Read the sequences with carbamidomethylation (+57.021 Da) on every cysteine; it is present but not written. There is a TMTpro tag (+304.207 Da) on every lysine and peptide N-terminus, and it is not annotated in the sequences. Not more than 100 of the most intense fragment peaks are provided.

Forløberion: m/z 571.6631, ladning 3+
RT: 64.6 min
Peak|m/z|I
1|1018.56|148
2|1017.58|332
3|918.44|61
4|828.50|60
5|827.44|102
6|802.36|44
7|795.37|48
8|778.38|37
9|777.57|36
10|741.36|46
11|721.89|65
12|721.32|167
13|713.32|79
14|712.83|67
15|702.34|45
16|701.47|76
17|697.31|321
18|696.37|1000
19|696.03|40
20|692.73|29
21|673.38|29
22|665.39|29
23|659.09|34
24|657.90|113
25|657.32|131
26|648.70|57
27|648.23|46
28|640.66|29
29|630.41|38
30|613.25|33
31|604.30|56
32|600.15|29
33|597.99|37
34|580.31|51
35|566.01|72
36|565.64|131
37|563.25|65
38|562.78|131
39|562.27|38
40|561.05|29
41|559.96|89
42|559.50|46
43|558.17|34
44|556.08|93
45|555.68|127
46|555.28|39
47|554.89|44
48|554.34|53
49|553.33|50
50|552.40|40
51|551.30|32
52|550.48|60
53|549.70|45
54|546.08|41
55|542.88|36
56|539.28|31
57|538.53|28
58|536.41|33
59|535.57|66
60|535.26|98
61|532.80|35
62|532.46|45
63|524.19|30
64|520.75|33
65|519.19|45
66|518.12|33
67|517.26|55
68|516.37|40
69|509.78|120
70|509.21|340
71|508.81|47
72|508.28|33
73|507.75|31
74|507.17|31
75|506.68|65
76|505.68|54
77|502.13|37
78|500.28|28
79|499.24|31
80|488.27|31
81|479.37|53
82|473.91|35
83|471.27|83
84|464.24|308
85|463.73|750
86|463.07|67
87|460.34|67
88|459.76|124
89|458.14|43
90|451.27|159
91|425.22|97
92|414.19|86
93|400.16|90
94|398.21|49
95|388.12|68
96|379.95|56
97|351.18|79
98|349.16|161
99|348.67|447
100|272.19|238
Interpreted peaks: y6 = 696.37, y6 2+ = 348.67, b7 2+ = 509.21, b7 = 1017.58, y6 13C = 697.31, y2 = 272.19, b11 2+ = 721.32, b7 13C = 1018.56, precursor-H2O 3+ = 565.64, b10 2+ = 657.32, b6 2+ = 459.76, y3 = 400.16, y4 = 471.27, b4 = 701.47, b6 = 918.44, b2 = 517.26, y7 = 795.37, b4 13C = 702.34, b3 = 630.41
Candidate peptides:
#1 IVLAGCVPQAQPR [0.99]
Elemental formula: C69[13C]7H130N20[15N]2O20S
Monoisotopic mass: 1711.9728 Da
Precursor error: -3.1 ppm
Bonds covered: 8 of 12
Protein's organism: Homo sapiens
Residues the ladder does not order: I1-V2, G5-C6, P8-Q9, P12-R13

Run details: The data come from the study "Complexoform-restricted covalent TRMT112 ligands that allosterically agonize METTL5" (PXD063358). The biological material was derived from Homo sapiens. Recorded for this sample: strain: Ramos; material: cells; extract: streptavidin enrichment of probe-labelled proteins (protein-directed ABPP); method: TMT multiplex, MS3, Orbitrap; multiplexed conditions: DMSO or competitors FWG-1A, FWG-1B, FWG-2A, FWG-2B (50 µM, 3 h) followed by alkyne probes FWG-3A, FWG-3B, FWG-4A, FWG-4B (10 µM, 1 h); fraction: 09. The peptides come from proteins digested with trypsin. The fragments were produced by CID. Fragment tolerance: 0.5 m/z.